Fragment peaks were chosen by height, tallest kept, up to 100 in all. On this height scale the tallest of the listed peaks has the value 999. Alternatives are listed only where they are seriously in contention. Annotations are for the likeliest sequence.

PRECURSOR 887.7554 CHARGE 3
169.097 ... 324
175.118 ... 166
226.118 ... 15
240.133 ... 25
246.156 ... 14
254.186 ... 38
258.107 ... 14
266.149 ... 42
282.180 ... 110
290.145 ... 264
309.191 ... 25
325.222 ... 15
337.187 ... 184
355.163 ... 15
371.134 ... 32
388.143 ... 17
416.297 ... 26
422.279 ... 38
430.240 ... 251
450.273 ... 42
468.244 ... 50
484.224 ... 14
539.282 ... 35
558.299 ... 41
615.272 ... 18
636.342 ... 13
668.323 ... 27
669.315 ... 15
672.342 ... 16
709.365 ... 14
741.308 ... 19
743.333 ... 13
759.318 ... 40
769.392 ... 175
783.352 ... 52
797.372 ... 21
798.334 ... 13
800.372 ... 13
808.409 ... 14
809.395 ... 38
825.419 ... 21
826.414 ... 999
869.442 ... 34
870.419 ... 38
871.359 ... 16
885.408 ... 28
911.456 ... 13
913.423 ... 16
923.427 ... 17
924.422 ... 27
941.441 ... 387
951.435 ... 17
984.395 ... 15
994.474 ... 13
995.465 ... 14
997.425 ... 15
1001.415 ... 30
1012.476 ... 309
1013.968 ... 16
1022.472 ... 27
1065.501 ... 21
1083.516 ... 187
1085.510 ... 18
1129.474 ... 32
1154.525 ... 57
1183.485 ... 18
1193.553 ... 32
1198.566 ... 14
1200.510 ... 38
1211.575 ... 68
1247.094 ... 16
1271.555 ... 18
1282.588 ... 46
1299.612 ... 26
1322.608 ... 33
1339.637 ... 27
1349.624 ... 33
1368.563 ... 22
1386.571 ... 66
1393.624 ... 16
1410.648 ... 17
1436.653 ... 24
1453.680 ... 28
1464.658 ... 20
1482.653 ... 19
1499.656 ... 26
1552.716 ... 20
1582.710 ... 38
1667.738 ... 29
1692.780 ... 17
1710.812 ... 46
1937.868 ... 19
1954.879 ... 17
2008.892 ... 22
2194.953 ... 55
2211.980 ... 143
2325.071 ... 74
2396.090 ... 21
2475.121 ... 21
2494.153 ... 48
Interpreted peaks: y1 at 175.118 | y2 at 246.156 | y21++ at 1083.516 | y24++ at 1211.575 | y25++ at 1247.094 | b2 at 169.097 | b3 at 240.133 | y5-NH3 at 669.315 | y13-NH3 at 1349.624 | b16-NH3 at 1464.658 | b19-H2O at 1692.780
Top candidate: APAAQGARESGNQGGEGATPAPRM(+15.99)HAR
Chance of being right: 60%
Other contenders: something unlisted - 40%

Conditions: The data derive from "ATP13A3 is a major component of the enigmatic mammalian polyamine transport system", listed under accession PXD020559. The material is from Cricetulus griseus. Sample details: strain: CHO cells; material: cells; extract: membrane fraction. The sample was digested using trypsin. Mass spectrometer used: Q Exactive HF. These are deconvoluted peaks, so an ion of higher charge, the precursor included, can appear at its 1+ m/z.